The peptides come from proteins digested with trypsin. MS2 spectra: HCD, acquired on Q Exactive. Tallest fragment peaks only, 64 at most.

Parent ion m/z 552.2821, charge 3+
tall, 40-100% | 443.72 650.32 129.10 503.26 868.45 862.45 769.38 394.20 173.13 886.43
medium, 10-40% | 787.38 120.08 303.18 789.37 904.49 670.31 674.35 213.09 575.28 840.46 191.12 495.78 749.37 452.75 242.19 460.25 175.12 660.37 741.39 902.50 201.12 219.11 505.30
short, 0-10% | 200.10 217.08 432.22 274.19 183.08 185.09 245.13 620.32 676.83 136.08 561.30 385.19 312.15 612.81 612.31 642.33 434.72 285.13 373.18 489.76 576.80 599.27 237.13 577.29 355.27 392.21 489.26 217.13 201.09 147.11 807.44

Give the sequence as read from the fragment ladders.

A precursor at m/z 552.2821 with charge 3+ means a neutral mass of 1653.824 Da.

From a start of water plus a proton (19.018), the y ions read from the C-terminal end:
y1 175.12: +156.10 = R
y2 303.18: +128.06 = Q
y3 432.22: +129.04 = E
y4 503.26: +71.04 = A
y5 650.32: +147.06 = F
y6 787.38: +137.06 = H
Remaining mass between the last y ion and MH+: 867.45 = residues not identified by this step

b ions, from the N-terminus, starting at a proton (1.007):
b(n) 599.27: +598.26 = residues not identified by this step
b(n) 670.31: +71.04 = A
b(n) 769.38: +99.07 = V
b(n) 868.45: +99.07 = V

So far the sequence reads [gap 598.26]AVVHFAEQR, with masses in place of the unread parts.

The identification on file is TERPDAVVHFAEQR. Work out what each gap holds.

- TERPD: calculated 598.271, observed 598.26
Total: 1653.822 Da calculated, 1653.824 Da from the precursor.

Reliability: 99%
Explained peaks: 120.08 -> immonium F | 175.12 -> y1 | 183.08 -> internal-AE-18 | 191.12 -> internal-FA-28 | 201.09 -> internal-AE | 213.09 -> b2-18 | 219.11 -> internal-FA | 237.13 -> internal-VH | 285.13 -> internal-HF | 303.18 -> y2 | 385.19 -> b7^2 | 394.20 -> y6^2 | 432.22 -> y3 | 503.26 -> y4 | 576.80 -> b10^2 | 577.29 -> y10-18^2 | 599.27 -> b5 | 612.31 -> b11^2 | 612.81 -> b11^2 13C | 650.32 -> y5 | 670.31 -> b6 | 676.83 -> b12^2 | 741.39 -> a7 | 769.38 -> b7 | 787.38 -> y6 | 840.46 -> a8 | 868.45 -> b8